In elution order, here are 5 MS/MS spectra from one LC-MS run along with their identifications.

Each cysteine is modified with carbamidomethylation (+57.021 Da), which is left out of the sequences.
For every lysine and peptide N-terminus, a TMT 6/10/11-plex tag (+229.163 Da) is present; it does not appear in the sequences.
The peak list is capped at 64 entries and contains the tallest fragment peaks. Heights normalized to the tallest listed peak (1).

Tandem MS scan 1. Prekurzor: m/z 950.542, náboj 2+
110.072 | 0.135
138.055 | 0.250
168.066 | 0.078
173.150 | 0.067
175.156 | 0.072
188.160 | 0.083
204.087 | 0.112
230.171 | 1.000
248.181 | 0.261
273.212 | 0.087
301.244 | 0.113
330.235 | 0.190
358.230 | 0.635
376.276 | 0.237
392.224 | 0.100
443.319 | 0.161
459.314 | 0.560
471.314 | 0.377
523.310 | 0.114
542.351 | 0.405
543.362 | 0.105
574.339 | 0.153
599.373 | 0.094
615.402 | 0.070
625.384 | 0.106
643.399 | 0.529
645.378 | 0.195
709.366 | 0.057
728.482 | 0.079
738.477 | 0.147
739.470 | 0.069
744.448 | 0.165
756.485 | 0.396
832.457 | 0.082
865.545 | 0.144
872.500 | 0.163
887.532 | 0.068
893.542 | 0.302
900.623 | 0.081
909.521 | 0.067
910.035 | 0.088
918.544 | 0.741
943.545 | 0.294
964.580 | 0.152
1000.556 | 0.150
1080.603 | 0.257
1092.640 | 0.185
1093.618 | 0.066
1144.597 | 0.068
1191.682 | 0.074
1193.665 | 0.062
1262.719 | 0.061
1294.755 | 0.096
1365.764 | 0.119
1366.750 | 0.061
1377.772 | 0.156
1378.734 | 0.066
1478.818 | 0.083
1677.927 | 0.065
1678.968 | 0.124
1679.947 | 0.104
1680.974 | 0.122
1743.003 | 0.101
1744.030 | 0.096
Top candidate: QIATLHAQVADM(ox)K
Match confidence: firm
Calculated mass: 1899.0654 Da; Backbone bonds with an ion: 10 of 12
Annotation: intact tag 230.171 | precursor-CH4SO++ 918.544 | b_1 358.230 | y_2-CH4SO 459.314 | b_4 643.399 | b_3 542.351 | b_5 756.485 | b_2 471.314 | b_6 893.542 | y_7-CH4SO 943.545 | y_8-CH4SO 1080.603 | y_1 376.276 | y_4-CH4SO 645.378 | a_1 330.235 | b_8 1092.640 | y_5-CH4SO 744.448 | y_6-CH4SO 872.500 | a_2 443.319 | b_11 1377.772 | y_3-CH4SO 574.339 | b_7 964.580 | b_5-H2O 738.477 | a_6 865.545 | immonium H 110.072 | y_11-CH4SO 1365.764 | y_2 523.310 | b_4-H2O 625.384 | a_4 615.402 | y_8 1144.597

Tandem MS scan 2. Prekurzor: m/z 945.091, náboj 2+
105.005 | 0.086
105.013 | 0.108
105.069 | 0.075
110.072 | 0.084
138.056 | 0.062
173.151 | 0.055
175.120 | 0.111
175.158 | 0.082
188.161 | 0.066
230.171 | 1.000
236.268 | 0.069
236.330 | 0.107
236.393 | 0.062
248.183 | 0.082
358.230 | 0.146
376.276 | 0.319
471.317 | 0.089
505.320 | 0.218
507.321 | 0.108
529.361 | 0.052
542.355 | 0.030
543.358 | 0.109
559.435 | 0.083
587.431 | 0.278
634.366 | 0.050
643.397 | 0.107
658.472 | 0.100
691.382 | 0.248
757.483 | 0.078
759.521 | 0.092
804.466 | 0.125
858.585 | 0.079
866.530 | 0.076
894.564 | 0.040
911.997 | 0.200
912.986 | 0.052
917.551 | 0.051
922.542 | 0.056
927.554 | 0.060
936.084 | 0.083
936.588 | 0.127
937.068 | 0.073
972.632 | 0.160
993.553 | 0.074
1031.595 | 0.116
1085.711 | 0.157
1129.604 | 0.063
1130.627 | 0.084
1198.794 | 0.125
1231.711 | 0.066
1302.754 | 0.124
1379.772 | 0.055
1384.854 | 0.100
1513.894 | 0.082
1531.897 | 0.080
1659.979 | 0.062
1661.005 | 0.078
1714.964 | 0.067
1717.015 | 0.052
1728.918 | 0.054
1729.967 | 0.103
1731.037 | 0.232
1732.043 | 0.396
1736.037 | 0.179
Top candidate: KATVNLLGEEK
Match confidence: firm
Calculated mass: 1888.1602 Da; Backbone bonds with an ion: 10 of 10
Annotation: intact tag 230.171 | y_1 376.276 | b_1 587.431 | y_4 691.382 | y_2 505.320 | b_5 972.632 | b_6 1085.711 | precursor-NH3++ 936.588 | y_5 804.466 | b_7 1198.794 | y_10 1302.754 | y_7 1031.595 | b_6++ 543.358 | b_2 658.472 | b_9 1384.854 | b_3 759.521 | a_1 559.435 | precursor-H2O++ 936.084 | b_10 1513.894 | b_4 858.585 | y_9 1231.711 | y_6 917.551 | y_3 634.366

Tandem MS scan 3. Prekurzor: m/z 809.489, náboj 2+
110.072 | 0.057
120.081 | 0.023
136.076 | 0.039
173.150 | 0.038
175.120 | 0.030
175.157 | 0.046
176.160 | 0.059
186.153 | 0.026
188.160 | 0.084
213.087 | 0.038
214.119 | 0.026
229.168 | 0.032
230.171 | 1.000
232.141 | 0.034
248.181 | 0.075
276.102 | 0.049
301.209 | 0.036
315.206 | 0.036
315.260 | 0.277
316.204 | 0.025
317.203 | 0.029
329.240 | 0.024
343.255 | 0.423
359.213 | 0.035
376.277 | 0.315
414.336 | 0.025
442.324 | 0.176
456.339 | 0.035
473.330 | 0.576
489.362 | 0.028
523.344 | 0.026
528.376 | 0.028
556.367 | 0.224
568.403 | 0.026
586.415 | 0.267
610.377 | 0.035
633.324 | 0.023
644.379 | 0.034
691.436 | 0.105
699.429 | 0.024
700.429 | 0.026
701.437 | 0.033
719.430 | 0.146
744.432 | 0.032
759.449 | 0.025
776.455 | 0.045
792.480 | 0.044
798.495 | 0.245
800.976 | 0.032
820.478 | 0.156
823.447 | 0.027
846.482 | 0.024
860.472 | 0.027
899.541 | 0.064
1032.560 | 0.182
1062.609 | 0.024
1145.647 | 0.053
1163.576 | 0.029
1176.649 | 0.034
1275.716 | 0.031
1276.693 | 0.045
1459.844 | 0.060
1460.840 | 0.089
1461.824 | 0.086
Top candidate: IVNYTPDLPK
Match confidence: firm
Calculated mass: 1616.9543 Da; Backbone bonds with an ion: 9 of 9
Annotation: intact tag 230.171 | y_2 473.330 | b_1 343.255 | y_1 376.277 | a_1 315.260 | y_3 586.415 | y_5 798.495 | b_3 556.367 | b_7 1032.560 | b_2 442.324 | b_5 820.478 | b_4 719.430 | a_4 691.436 | y_6 899.541 | b_8 1145.647 | a_5 792.480 | immonium Y 136.076 | int PD 213.087 | y_8 1176.649 | y_4 701.437 | precursor-NH3++ 800.976 | y_9 1275.716 | a_3 528.376 | int VN 214.119 | y_3-H2O 568.403 | y_7 1062.609

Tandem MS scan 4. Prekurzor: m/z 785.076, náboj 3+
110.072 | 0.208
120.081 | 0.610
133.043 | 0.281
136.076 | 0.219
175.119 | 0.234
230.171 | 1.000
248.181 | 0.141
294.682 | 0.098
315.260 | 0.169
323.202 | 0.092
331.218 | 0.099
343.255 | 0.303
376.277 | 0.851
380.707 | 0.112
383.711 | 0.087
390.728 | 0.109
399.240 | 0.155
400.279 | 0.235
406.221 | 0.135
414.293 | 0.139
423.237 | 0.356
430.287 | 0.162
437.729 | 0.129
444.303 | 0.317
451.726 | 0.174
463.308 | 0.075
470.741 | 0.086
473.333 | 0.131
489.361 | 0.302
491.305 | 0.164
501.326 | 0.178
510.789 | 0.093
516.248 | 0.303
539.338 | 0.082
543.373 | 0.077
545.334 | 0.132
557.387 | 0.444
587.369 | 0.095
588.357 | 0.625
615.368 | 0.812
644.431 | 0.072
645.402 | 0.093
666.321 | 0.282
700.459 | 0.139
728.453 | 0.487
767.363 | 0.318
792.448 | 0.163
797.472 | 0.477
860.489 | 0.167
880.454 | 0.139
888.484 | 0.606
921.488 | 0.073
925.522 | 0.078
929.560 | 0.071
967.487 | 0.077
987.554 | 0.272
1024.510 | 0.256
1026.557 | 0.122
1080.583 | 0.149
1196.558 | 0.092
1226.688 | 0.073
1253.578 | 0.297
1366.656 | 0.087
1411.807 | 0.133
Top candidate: GITNLCVIGGDGSLTGADTFR
Match confidence: firm
Calculated mass: 2352.1946 Da; Backbone bonds with an ion: 15 of 20
Annotation: intact tag 230.171 | b_4 615.368 | immonium F 120.081 | b_6 888.484 | b_5 728.453 | y_3 423.237 | y_7 767.363 | y_13 1253.578 | y_6 666.321 | immonium C(cam) 133.043 | b_7 987.554 | y_10 1024.510 | b_2 400.279 | y_1 175.119 | b_3 501.326 | a_6 860.489 | a_5 700.459 | y_8 880.454 | a_3 473.333 | a_4 587.369 | y_12 1196.558 | y_14 1366.656 | y_9 967.487

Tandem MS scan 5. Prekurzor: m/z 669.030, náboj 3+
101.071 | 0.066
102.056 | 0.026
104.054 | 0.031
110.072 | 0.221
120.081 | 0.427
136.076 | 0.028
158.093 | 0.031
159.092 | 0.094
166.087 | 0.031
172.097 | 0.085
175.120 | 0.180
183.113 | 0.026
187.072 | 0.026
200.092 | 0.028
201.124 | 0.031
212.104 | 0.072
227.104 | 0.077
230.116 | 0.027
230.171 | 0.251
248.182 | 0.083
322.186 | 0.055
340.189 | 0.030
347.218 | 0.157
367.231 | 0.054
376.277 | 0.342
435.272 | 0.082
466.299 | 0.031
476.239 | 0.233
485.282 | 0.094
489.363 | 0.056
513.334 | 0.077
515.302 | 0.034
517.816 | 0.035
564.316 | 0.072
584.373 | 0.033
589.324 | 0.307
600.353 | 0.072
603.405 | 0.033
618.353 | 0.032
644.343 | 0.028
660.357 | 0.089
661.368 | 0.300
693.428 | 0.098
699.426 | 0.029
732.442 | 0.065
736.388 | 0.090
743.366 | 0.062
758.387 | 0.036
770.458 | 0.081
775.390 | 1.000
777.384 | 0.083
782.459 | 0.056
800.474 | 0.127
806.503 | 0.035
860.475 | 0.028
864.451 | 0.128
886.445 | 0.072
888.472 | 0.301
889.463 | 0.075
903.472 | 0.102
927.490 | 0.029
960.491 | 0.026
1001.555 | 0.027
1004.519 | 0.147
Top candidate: MDLADLLTQNPELFR
Match confidence: firm
Calculated mass: 2004.0553 Da; Backbone bonds with an ion: 12 of 14
Annotation: b_5 775.390 | immonium F 120.081 | b_3 589.324 | b_6 888.472 | y_5 661.368 | intact tag 230.171 | b_2 476.239 | y_1 175.120 | y_8 1004.519 | y_7 903.472 | b_4 660.357 | y_3 435.272 | int PE 227.104 | y_4 564.316 | y_7-NH3 886.445 | int NP 212.104 | immonium Q 101.071 | y_2 322.186 | y_6-NH3 758.387 | y_1-NH3 158.093 | immonium M 104.054 | int PEL 340.189 | y_5-NH3 644.343 | a_6 860.475 | int TQ 230.116 | b_7 1001.555 | int AD 187.072 | immonium E 102.056

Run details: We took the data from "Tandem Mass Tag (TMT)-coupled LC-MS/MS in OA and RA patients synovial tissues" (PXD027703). The sample is from Homo sapiens. Quantitative proteomics comparing synovial tissue from rheumatoid arthritis and osteoarthritis patients undergoing joint replacement. Patient samples were pooled into three groups per disease, TMT-labelled, combined into one multiplex and fractionated by high pH reversed phase; each run is one fraction of the mixed sample. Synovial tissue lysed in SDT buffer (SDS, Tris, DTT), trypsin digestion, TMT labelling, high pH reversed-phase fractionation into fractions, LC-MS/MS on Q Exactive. Sample details: run type: fraction series; material: synovial tissue; mixed groups: rheumatoid arthritis pools and osteoarthritis pools; extract: high pH reversed-phase peptide fraction. Peptides were generated by digestion with trypsin. MS/MS on Q Exactive, fragmentation by HCD.